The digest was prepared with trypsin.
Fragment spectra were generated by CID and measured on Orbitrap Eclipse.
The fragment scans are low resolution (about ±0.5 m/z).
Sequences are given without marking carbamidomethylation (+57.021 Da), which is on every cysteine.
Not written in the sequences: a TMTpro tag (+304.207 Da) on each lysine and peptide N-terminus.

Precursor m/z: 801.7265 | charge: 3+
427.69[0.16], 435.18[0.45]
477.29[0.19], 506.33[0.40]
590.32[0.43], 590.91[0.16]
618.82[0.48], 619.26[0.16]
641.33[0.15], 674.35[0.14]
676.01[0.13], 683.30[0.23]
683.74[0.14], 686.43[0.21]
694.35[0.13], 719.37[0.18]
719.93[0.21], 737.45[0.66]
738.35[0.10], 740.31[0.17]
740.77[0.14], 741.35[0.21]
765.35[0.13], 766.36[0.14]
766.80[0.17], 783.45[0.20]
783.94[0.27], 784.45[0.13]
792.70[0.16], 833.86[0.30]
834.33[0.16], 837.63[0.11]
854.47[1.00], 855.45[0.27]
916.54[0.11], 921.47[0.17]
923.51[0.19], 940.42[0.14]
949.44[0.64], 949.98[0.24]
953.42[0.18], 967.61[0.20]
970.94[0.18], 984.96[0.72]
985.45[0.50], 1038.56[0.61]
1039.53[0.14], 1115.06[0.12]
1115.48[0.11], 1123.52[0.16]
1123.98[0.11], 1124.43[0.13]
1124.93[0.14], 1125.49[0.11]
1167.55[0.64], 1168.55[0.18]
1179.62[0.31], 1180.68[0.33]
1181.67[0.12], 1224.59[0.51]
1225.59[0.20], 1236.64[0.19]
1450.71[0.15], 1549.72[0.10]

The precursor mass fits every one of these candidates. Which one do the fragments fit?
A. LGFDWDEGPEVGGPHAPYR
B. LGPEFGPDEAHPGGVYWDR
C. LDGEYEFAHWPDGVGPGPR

Answer: A

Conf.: confident
Fragment matches: 435.18: y3, 477.29: y9 2+, 506.33: y4, 590.32: y11 2+, 618.82: y12 2+, 674.35: y13-H2O 2+, 683.30: y13 2+, 719.37: b4-H2O, 737.45: b4, 738.35: b4 isotope, 740.31: y6, 740.77: y14 2+, 766.36: b11-H2O 2+, 833.86: y15 2+, 854.47: y8, 855.45: y8 isotope, 923.51: b5, 949.44: b15 2+, 953.42: y9, 984.96: b16 2+, 1038.56: b6, 1039.53: b6 isotope, 1115.06: b18 2+, 1167.55: b7, 1168.55: b7 isotope, 1179.62: y11, 1224.59: b8, 1225.59: b8 isotope, 1236.64: y12, 1450.71: b10, 1549.72: b11